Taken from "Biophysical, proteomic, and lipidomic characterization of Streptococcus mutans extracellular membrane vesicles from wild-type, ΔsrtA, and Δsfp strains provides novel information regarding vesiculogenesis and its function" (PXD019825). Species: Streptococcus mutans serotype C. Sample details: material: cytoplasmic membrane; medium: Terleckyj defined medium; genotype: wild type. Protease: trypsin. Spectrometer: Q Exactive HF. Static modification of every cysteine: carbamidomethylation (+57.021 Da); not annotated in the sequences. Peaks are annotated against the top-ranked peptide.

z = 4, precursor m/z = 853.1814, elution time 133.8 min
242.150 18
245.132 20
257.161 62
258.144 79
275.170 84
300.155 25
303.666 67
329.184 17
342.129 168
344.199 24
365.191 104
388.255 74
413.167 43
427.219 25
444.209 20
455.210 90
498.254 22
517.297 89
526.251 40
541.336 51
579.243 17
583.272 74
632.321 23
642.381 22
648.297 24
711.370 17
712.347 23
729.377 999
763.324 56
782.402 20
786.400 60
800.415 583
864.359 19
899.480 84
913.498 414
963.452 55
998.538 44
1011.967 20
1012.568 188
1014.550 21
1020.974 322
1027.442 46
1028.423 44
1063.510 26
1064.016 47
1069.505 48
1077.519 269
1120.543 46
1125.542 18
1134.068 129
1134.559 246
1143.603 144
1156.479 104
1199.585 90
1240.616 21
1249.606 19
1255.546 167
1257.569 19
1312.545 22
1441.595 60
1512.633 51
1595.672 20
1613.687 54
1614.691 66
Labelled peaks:
ion	m/z
int. IQ	242.150
int. IM	245.132
y2-H2O	257.161
y2-NH3	258.144
y2	275.170
int. LAD	300.155
b3	329.184
int. PDE	342.129
int. IMV	344.199
y6++	365.191
y3	388.255
int. APDE	413.167
b4	444.209
int. PDEI	455.210
y4	517.297
int. PDEIQ	583.272
y5	632.321
b6	648.297
y6-H2O	711.370
y6-NH3	712.347
y6	729.377
b7	763.324
y7-H2O	782.402
y7	800.415
b8	864.359
y8	913.498
b18++	963.452
b19-H2O++	1011.967
y9	1012.568
b19++	1020.974
b9	1027.442
b20++	1077.519
b21-NH3++	1125.542
b21++	1134.068
y10	1143.603
b10	1156.479
b22++	1199.585
b23-NH3++	1240.616
b11	1255.546
b12	1312.545
b13	1441.595
b14	1512.633
b15-H2O	1595.672
b15	1613.687
b15 13C	1614.691
Possible peptides:
- AKEDGFDTYEVGEATKLADIIMVLAPDEIQK (99%)
PTMs: none | Elemental formula: C151H241N35O52S | Monoisotopic mass: 3408.7011 Da | Precursor mass error: -1.3 ppm | Matched intensity: 84% | Protein: Ketol-acid reductoisomerase (NADP(+)) (ilvC, Q8DW43) | Residues: 57-87 | Species: Streptococcus mutans